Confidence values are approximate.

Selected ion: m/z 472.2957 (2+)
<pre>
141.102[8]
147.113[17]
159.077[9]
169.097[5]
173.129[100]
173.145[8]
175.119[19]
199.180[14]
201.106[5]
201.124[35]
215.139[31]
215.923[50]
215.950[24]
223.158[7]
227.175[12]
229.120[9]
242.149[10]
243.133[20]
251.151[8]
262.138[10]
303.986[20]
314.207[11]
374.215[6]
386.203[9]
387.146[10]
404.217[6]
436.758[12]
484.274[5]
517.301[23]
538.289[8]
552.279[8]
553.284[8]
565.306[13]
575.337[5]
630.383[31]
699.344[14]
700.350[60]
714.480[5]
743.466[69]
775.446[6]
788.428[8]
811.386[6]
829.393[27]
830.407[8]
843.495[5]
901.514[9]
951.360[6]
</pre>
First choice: SILLLQEK
P(correct): 80%
Alternative assignments: SILILQEK 15%
I/L variants: identical fragment masses.
Assignments for the leading candidate: 173.13 (a2); 743.47 (y6); 201.12 (b2); 630.38 (y5); 517.30 (y4); 147.11 (y1); 314.21 (b3); 386.20 (y3-18); 404.22 (y3); 484.27 (internal LLQE)

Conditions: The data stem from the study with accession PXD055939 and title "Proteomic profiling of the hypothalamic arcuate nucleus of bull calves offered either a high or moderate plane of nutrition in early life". The sample under study is from Bos taurus. Experimental condition: material: hypothalamic arcuate nucleus. The digesting enzyme was trypsin. Fragmentation was carried out by HCD, with Q Exactive HF as the instrument.